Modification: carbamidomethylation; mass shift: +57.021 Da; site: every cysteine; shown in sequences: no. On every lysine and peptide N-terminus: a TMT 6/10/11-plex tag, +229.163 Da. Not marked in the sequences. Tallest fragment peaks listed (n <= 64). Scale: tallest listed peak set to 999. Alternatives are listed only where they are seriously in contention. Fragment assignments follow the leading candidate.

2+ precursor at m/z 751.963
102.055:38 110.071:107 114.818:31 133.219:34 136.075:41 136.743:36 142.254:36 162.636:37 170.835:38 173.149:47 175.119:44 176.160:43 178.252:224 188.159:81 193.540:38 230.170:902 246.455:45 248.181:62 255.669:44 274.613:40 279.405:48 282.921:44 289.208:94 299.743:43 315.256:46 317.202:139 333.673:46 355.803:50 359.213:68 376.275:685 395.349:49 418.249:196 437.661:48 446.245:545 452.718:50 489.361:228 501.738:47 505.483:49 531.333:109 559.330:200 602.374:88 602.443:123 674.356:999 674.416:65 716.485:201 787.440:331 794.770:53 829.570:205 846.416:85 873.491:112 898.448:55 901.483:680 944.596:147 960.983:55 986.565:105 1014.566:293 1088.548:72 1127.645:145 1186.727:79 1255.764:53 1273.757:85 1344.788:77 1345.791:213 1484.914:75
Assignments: 376.275 is y1, 489.361 is y2, 602.443 is y3, 716.485 is y4, 829.570 is y5, 944.596 is y6, 1186.727 is y8, 317.202 is b1, 446.245 is b2, 559.330 is b3, 674.356 is b4, 787.440 is b5, 901.483 is b6, 1014.566 is b7, 1127.645 is b8, 289.208 is a1, 418.249 is a2, 531.333 is a3, 873.491 is a6, 986.565 is a7, 102.055 is immonium E, 230.170 is whole tag
Top candidate: SEIDLNLIK
Estimated probability: 0.99
Chemical formula: C62[13C]8H121N13[15N]2O20 | Theoretical neutral mass: 1501.9121 Da | Bond coverage: 8 of 8 | Neutral mass: 1501.911 Da | Stretches of unproven order: none

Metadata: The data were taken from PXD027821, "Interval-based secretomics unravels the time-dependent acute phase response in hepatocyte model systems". Taxonomy: Homo sapiens. The sample: material: secretome (cell culture supernatant). The digestion used trypsin. MS/MS acquired on Q Exactive.